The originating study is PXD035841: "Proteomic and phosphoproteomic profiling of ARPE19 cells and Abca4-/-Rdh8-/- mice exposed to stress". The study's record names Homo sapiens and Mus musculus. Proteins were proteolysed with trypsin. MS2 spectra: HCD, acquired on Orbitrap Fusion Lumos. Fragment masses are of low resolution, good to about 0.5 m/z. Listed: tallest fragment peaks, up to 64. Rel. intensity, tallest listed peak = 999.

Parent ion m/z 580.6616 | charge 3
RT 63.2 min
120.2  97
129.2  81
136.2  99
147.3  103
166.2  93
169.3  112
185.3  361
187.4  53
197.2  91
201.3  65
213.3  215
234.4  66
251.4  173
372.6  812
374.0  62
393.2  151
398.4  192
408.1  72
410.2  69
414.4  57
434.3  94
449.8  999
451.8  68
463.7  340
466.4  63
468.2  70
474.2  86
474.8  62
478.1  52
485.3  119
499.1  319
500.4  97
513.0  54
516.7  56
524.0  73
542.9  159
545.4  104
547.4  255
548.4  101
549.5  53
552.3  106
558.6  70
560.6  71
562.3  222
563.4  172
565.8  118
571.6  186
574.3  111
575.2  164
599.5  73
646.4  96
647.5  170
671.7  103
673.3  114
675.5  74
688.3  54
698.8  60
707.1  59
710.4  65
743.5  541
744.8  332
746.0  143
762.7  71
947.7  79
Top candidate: ILDKVSSPRENEKPK
Conf.: weak, 50%
Lower-ranked matches: another sequence or form [weak, 50%]
Precursor neutral mass: 1738.963 Da
Ion assignments: 147.3 (y1), 251.4 (y4++), 744.8 (y6), 542.9 (y9++), 743.5 (b7), 499.1 (b9++), 372.6 (y3 or b7++)